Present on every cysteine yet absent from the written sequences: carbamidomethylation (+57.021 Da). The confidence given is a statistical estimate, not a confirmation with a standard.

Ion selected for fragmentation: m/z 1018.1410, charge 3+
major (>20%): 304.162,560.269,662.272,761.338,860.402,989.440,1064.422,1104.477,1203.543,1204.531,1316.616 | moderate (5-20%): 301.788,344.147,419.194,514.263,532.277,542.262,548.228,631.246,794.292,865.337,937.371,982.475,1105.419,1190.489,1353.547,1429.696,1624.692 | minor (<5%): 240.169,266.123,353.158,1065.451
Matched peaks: y2 304.162 | y3 419.194 | y4 548.228 | y5 662.272 | y6 761.338 | y7 860.402 | y8 989.440 | y9 1104.477 | y10 1203.543 | y11 1316.616 | y12 1429.696 | b5 560.269 | b11 1190.489 | b12 1353.547 | b5-H2O 542.262 | a5 532.277
Best hit: EYGPIPGMETDYAAQIIVDEVVNEDER [almost certain]
Modified residues: none | Elemental formula: C132H202N32O49S | Calculated mass: 3051.4019 Da | Explained intensity: 73% | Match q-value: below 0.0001 | Source protein: 5'-3' exoribonuclease 1 (SMACR_06532, A0A8S8ZW71) | Residues: 877-903 | Taxon: Sordaria macrospora | Measured neutral mass: 3051.401 Da | Order not shown by the fragments: E1-I5, P6-D11, A13-Q15, E26-R27

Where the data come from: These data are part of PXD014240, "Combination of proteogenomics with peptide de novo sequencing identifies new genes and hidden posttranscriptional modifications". Sample from Sordaria macrospora. Experimental condition: strain: R19027 (wild type); genotype: wild type; genome: PRJNA391581; material: mycelium; time: 7 days; medium: BMM liquid medium; method: trypsin digestion, pH 8. Cleaved with trypsin.